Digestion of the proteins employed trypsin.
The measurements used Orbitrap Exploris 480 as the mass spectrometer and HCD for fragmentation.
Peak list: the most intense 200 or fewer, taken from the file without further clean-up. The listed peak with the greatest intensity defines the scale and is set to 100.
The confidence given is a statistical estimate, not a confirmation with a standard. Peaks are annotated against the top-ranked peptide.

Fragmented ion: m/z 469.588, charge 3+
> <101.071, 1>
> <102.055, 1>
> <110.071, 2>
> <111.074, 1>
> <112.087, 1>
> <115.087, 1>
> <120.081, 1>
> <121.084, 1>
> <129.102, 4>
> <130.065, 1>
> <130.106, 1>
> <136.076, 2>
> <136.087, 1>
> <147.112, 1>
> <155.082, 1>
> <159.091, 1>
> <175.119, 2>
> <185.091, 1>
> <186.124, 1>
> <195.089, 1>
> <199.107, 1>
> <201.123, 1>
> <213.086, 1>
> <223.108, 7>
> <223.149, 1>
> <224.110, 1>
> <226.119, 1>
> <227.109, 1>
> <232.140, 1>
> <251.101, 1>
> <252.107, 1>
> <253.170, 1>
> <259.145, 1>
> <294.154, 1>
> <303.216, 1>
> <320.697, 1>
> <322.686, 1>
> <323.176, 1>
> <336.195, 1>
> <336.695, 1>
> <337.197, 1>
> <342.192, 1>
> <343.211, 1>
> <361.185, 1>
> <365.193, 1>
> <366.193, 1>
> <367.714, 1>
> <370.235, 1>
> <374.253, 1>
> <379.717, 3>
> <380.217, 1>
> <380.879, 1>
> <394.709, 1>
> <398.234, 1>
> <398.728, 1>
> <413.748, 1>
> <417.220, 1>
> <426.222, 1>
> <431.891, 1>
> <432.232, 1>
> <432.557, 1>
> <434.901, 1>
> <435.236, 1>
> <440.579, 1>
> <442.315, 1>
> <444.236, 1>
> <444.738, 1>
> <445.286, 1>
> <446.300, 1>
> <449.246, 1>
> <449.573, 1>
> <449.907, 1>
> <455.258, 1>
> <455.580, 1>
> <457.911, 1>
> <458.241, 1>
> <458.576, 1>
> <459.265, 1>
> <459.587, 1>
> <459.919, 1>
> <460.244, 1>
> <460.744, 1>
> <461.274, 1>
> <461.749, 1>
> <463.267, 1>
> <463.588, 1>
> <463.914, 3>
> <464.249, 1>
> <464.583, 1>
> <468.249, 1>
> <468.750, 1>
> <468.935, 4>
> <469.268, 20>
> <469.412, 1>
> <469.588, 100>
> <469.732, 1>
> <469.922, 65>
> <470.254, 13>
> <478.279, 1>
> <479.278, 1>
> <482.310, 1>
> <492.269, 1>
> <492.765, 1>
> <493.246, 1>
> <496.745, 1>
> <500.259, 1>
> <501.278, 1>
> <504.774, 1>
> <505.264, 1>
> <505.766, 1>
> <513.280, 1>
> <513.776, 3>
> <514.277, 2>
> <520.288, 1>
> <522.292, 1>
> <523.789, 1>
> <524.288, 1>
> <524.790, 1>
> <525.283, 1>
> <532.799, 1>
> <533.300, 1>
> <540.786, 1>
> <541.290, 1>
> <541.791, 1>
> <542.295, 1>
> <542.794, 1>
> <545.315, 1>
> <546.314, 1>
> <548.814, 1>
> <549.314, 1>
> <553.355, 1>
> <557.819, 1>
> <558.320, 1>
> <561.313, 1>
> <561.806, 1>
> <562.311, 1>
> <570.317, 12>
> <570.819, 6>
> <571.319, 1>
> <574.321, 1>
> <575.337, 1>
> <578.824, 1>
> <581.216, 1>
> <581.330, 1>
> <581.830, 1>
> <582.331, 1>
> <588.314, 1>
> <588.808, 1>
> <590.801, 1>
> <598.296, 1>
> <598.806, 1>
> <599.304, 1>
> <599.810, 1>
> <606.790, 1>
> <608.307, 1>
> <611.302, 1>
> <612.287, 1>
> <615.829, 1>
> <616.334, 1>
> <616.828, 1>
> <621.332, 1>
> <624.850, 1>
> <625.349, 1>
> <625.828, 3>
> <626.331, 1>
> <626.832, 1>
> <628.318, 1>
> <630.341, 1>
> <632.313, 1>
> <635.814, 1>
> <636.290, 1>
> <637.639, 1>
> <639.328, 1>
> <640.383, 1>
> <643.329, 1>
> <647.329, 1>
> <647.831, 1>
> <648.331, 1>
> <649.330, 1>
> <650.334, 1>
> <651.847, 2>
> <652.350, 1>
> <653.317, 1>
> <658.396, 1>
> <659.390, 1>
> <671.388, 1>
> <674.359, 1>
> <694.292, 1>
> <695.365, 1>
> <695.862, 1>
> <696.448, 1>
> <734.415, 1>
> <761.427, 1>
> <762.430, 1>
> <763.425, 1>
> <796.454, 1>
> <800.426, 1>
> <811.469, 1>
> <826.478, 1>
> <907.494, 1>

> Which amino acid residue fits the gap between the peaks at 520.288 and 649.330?
That is a gap of 129.042, so it matches glutamate (E) (residue mass 129.043).

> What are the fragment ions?
175.119,y1
232.140,y2
361.185,y3
259.145,y4++
323.176,y5++
379.717,y6++
444.236,y7++
522.292,y8++
578.824,y9++
440.579,y10+++
251.101,b2
520.288,b4
649.330,b5
523.789,b8++
588.314,b9++
616.828,b10++
500.259,y4-NH3
628.318,y5-NH3
513.280,y8-H2O++
513.776,y8-NH3++
570.317,y9-NH3++
651.847,y10-NH3++
632.313,b5-NH3
608.307,b10-NH3++
223.108,a2
336.195,a3
621.332,a5
463.588,precursor-H2O+++
463.914,precursor-NH3+++
469.588,precursor+++
101.071,Imm-Q
102.055,Imm-E
112.087,Imm-R-NH3
136.076,Imm-Y
224.110,a2 13C
252.107,b2 13C
337.197,a3 13C
380.217,y6++ 13C
444.738,y7++ 13C
464.249,precursor-NH3+++ 13C
464.583,precursor-NH3+++ 13C2
469.922,precursor+++ 13C
470.254,precursor+++ 13C2
514.277,y8-NH3++ 13C
570.819,y9-NH3++ 13C
571.319,y9-NH3++ 13C2
650.334,b5 13C
652.350,y10-NH3++ 13C

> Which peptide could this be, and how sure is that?
  SYIRELQREGR (99%)
Probable second peptide in the scan: HGVALTPDGPMHIKNQR, 4+, precursor 468.50. Ions: b2 195.089, b3 294.154, b4 365.193, y3 417.220, b5 478.279, y4 545.315, y5 658.396